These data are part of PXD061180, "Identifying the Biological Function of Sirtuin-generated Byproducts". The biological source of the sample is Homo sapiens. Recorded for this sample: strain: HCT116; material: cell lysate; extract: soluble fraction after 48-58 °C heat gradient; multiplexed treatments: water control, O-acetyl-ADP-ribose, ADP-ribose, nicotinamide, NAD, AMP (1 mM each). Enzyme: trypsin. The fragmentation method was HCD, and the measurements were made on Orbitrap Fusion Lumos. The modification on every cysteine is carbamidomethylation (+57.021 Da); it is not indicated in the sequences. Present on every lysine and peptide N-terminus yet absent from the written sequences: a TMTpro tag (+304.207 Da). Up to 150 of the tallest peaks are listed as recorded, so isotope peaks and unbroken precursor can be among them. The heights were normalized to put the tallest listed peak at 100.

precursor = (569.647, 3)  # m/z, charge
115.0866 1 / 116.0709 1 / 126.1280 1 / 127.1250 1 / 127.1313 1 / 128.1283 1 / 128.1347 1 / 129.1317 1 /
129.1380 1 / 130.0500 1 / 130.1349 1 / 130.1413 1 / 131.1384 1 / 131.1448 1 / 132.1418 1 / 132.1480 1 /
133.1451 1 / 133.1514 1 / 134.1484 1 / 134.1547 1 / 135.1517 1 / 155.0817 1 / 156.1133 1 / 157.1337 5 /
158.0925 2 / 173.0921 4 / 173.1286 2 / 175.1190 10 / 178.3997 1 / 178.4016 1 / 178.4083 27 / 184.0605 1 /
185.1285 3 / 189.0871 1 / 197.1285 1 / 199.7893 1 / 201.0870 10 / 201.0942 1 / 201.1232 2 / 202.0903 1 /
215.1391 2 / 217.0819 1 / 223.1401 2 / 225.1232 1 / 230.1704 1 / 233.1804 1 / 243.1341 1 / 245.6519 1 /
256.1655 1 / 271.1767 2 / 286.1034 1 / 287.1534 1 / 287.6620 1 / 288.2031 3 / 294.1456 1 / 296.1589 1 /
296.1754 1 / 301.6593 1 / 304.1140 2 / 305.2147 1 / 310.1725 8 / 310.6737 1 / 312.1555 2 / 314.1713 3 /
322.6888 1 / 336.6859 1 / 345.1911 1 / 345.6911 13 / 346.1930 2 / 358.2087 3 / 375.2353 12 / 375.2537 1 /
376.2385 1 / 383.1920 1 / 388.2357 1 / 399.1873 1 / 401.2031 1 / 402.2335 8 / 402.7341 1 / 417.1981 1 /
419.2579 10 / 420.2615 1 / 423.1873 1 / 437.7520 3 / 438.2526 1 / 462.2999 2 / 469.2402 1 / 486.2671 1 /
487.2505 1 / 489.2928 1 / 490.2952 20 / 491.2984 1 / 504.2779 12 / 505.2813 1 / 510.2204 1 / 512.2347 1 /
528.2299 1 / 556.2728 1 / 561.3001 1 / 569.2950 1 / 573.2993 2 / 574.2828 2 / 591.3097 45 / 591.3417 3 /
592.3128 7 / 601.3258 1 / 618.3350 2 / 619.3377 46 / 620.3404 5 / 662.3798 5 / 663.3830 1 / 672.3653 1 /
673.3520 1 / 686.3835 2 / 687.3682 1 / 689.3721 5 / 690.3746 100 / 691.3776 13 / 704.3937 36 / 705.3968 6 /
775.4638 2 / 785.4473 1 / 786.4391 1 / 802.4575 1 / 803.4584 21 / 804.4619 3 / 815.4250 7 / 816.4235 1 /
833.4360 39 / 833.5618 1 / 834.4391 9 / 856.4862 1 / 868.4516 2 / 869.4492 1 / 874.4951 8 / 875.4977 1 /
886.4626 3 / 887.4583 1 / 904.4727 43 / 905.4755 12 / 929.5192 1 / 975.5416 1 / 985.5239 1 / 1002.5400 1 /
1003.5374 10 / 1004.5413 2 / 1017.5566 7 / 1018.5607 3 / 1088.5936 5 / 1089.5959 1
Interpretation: NAEALAELSESLR
Conf.: 0.99
Elemental formula: C66[13C]7H124N18[15N]2O26; Explained intensity: 86%; Cleavages seen: 12 of 12; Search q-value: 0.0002; Organism: Homo sapiens; Observed mass: 1705.919 Da; Stretches of unproven order: none
Peak labels:
690.3746,b(4)
619.3377,b(3)
591.3097,y(5)
904.4727,y(8)
833.4360,y(7)
704.3937,y(6)
803.4584,b(5)
490.2952,b(2)
691.3776,b(4) isotope
504.2779,y(4)
375.2353,y(3)
905.4755,y(8) isotope
419.2579,b(1)
175.1190,y(1)
201.0870,int(AE)
1003.5374,b(7)
834.4391,y(7) isotope
874.4951,b(6)
1017.5566,y(9)
815.4250,y(7)-H2O
592.3128,y(5) isotope
705.3968,y(6) isotope
662.3798,a(4)
620.3404,b(3) isotope
1088.5936,y(10)
157.1337,int(AL-CO)
173.0921,int(AE-CO)
804.4619,b(5) isotope
185.1285,int(AL)
591.3417,a(3)
886.4626,y(8)-H2O
1018.5607,y(9) isotope
314.1713,int(EAL)
358.2087,y(3)-NH3
288.2031,y(2)
686.3835,y(6)-H2O
775.4638,a(5)
271.1767,y(2)-NH3
215.1391,int(EL-CO)
304.1140,int(SES)
573.2993,y(5)-H2O
1004.5413,b(7) isotope
158.0925,y(1)-NH3
462.2999,a(2)
173.1286,int(LS-CO)
201.1232,int(LS)
574.2828,y(5)-NH3
491.2984,b(2) isotope
217.0819,int(SE)
672.3653,b(4)-H2O
875.4977,b(6) isotope
816.4235,y(7)-H2O isotope
505.2813,y(4) isotope
376.2385,y(3) isotope
1089.5959,y(10) isotope
286.1034,int(SES-H2O)
133.1514,reporter ion
131.1384,reporter ion
131.1448,reporter ion
785.4473,b(5)-H2O
128.1283,reporter ion
134.1484,reporter ion
126.1280,reporter ion
687.3682,y(6)-NH3
486.2671,y(4)-H2O
132.1418,reporter ion
287.1534,y(5)-H2O++
129.1317,reporter ion
296.1589,y(5)++
128.1347,reporter ion
127.1313,reporter ion
130.1413,reporter ion
189.0871,int(SE-CO)
132.1480,reporter ion
127.1250,reporter ion
417.1981,int(LSES)
130.1349,reporter ion
887.4583,y(8)-H2O isotope
135.1517,reporter ion
133.1451,reporter ion
305.2147,intact tag
129.1380,reporter ion
134.1547,reporter ion
663.3830,a(4) isotope
202.0903,int(AE) isotope
975.5416,a(7)
225.1232,int(EL-H2O)
401.2031,int(AELS)
256.1655,int(ALA)
487.2505,y(4)-NH3
601.3258,b(3)-H2O
420.2615,b(1) isotope
673.3520,b(4)-NH3
786.4391,b(5)-NH3
856.4862,b(6)-H2O
985.5239,b(7)-H2O
243.1341,int(EL)